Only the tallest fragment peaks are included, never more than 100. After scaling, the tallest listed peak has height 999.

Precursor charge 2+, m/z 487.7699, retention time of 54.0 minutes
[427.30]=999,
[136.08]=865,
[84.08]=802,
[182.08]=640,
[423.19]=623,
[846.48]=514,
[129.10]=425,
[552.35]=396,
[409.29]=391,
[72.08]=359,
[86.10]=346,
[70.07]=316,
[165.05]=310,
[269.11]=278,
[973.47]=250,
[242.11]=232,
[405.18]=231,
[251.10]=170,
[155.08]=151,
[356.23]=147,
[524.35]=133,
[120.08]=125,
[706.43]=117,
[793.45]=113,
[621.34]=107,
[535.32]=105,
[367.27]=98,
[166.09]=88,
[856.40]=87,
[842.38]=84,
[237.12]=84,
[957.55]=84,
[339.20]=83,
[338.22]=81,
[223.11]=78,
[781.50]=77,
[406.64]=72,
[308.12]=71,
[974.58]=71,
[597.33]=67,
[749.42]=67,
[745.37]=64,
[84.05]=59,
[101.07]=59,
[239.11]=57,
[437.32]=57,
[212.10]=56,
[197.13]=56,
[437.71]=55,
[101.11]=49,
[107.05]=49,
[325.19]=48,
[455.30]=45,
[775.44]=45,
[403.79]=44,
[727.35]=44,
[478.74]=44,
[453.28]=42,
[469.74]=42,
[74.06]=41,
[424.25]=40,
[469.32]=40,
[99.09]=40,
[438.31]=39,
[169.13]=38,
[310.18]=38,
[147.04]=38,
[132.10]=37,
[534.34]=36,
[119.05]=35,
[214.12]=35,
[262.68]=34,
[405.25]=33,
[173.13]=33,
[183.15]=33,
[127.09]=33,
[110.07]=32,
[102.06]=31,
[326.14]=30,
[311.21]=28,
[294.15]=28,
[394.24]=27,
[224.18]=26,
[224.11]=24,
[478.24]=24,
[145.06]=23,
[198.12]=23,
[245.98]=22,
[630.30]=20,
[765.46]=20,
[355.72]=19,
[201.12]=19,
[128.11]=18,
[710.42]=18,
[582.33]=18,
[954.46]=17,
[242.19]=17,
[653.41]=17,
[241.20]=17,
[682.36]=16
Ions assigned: 182.08 -> y1, 269.11 -> y2, 326.14 -> y3, 423.19 -> y4, 242.19 -> b2, 356.23 -> b3, 453.28 -> b4, 552.35 -> b5, 706.43 -> b7, 793.45 -> b8, 251.10 -> y2-H2O, 308.12 -> y3-H2O, 405.18 -> y4-H2O, 224.18 -> b2-H2O, 338.22 -> b3-H2O, 339.20 -> b3-NH3, 534.34 -> b5-H2O, 535.32 -> b5-NH3, 775.44 -> b8-H2O, 101.11 -> a1, 524.35 -> a5, 765.46 -> a8, 127.09 -> internal PG-CO, 145.06 -> internal GS, 155.08 -> internal PG, 169.13 -> internal PV-CO, 197.13 -> internal PV, 212.10 -> internal NP, 224.11 -> internal PGS-H2O, 242.11 -> internal PGS, 325.19 -> internal LNP, 424.25 -> internal LNPV, 70.07 -> immonium P, 72.08 -> immonium V, 84.08 -> immonium K-NH3, 86.10 -> immonium L/I, 136.08 -> immonium Y
What it could be: {"KLNPVPGSY": "99%"}
Modified residues: none
Calculated mass: 973.5233 Da
Error: +2.0 ppm
Bonds covered: 7 of 8
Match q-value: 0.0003
Protein: Rhomboid domain-containing protein 2 (RHBDD2, Q6NTF9)

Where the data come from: The sample under study is from Homo sapiens. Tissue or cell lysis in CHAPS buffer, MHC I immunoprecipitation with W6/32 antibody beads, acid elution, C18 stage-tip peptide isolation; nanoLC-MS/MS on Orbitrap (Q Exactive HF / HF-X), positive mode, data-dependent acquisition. Conditions of this sample: extract: MHC class I immunoprecipitated peptides. Enzyme field: none; sample not digested.